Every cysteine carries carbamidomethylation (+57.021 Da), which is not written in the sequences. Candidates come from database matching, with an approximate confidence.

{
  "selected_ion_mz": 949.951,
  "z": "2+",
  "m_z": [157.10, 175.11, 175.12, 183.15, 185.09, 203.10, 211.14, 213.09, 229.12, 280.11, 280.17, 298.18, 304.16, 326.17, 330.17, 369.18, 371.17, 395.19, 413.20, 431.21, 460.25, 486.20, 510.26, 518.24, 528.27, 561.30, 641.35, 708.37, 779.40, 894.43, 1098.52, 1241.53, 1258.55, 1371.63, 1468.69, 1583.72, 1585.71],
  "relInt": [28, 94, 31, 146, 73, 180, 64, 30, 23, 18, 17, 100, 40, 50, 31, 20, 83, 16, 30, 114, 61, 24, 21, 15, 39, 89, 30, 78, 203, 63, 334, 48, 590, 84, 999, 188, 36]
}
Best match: TTIDPICFGDAFTGVER 0.99
Mods: only the fixed ones
Theoretical neutral mass: 1897.8880 Da
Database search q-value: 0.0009
Protein: Vitellogenin (NEMVEDRAFT_v1g205229, A7S177)
Residues: 1062-1078
Measured neutral mass: 1897.887 Da
Termini: one end was not made by the enzyme
Stretches of unproven order: F8-G9, G14-V15
What each peak is:
157.10 → int(GV)
175.11 → a2
175.12 → y1
183.15 → int(PI-CO)
185.09 → b2-H2O
203.10 → b2
211.14 → int(PI)
213.09 → int(DP)
229.12 → int(ID)
298.18 → b3-H2O
304.16 → y2
326.17 → int(IDP)
330.17 → int(TID)
371.17 → int(PIC)
413.20 → b4-H2O
431.21 → b4
460.25 → y4
486.20 → int(DPIC)
510.26 → b5-H2O
518.24 → int(PICF)
528.27 → b5
561.30 → y5
641.35 → b6
708.37 → y6
779.40 → y7
894.43 → y8
1098.52 → y10
1241.53 → y11-NH3
1258.55 → y11
1371.63 → y12
1468.69 → y13
1583.72 → y14

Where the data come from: Sample source (organism): Nematostella vectensis. The digestion used trypsin. Measurements were performed with Q Exactive as the instrument. The software merged each recognised isotope cluster into one peak at charge 1.